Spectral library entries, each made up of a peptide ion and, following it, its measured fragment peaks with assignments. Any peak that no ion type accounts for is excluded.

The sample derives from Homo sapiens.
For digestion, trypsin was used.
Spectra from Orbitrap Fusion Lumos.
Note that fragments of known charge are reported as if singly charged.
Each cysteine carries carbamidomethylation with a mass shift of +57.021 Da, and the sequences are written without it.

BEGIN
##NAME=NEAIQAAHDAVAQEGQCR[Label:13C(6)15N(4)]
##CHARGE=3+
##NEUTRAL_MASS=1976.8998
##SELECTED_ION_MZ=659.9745
Peak         mass/charge  I            label
1            185.127      5.0          y1
2            200.103      4.8          int. QA
3            216.098      17.1         a2
4            226.082      7.4          b2-18
5            244.093      27.7         b2
6            313.187      4.2          int. AIQ
7            315.130      25.7         b3
8            428.215      7.3          b4
9            530.239      26.6         y4
10           769.327      4.2          y6-18
11           770.316      3.3          y6-17
12           787.340      23.0         y6
13           858.380      43.2         y7
14           950.437      6.8          b9
15           957.443      12.2         y8
16           1021.474     39.4         b10
17           1028.482     7.5          y9
18           1120.539     17.8         b11
19           1143.511     18.6         y10
20           1191.576     7.8          b12
21           1280.569     14.8         y11
22           1351.604     9.0          y12
23           1422.644     13.5         y13
24           1533.681     32.8         y14-17
25           1550.701     25.0         y14
26           1663.789     43.4         y15
27           1734.825     100.0        y16
28           1863.863     5.1          y17
END
Est. probability: 99%

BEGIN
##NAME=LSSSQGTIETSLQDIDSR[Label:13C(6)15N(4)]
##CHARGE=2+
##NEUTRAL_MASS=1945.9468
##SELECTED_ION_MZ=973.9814
Peak         mass/charge  I            label
1            270.144      5.0          b3-18
2            272.160      20.8         y2
3            357.178      4.0          b4-18
4            387.186      13.1         y3
5            500.272      6.1          y4
6            503.249      7.5          b5
7            615.299      17.6         y5
8            643.305      9.0          b7-18
9            743.358      15.0         y6
10           943.472      33.7         y8
11           1044.521     58.9         y9
12           1173.562     100.0        y10
13           1286.649     49.2         y11
14           1387.705     15.6         y12
15           1426.701     6.6          y13-18
16           1444.705     56.4         y13
17           1572.780     9.3          y14
END
Est. probability: 99%